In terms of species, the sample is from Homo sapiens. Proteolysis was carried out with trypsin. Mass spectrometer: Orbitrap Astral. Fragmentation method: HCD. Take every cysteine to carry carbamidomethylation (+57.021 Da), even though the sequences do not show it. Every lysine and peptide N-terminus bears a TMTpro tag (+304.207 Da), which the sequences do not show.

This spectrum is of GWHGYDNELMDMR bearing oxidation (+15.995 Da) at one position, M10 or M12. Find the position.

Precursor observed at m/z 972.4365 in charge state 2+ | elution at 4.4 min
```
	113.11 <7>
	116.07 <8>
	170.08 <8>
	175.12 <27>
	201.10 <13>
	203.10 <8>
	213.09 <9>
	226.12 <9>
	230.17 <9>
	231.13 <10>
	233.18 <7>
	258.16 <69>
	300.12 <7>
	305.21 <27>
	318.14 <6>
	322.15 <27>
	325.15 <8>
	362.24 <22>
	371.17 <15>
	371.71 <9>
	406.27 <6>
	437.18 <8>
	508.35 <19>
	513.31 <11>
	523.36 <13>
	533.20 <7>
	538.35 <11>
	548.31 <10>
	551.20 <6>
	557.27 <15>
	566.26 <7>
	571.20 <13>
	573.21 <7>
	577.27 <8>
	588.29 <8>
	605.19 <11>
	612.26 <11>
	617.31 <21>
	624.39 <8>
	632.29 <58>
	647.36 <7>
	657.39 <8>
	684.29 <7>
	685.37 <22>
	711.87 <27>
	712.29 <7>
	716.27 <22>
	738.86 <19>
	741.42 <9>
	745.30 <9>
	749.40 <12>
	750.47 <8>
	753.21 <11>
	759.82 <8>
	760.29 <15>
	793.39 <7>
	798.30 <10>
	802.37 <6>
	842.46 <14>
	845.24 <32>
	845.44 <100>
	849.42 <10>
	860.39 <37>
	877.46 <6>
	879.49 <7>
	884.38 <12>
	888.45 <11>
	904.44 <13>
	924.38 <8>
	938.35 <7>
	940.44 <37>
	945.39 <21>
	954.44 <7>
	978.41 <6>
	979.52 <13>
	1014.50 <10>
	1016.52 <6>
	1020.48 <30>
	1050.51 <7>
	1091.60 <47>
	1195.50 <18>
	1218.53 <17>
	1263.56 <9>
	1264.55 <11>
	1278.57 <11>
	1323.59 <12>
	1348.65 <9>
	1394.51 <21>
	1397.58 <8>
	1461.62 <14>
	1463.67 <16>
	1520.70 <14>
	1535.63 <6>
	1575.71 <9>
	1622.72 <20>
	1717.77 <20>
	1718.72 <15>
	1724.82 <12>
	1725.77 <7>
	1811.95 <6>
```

The modification is on M12: GWHGYDNELMDM[Oxidation]R. It is M12, and not M10, that fits y2 at 322.15, y3 at 437.18 and b11 at 1622.72.

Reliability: almost certain
Matched peaks: {"y2-CH4SO": 258.16, "b8(2+)": 632.29, "y7-CH4SO": 860.39, "b6": 1020.48, "y1": 175.12, "y2": 322.15, "intact tag": 305.21, "b3": 685.37, "b1": 362.24, "b11": 1622.72, "y10-CH4SO": 1195.50, "b2": 548.31, "b8": 1263.56, "y3": 437.18, "y7": 924.38}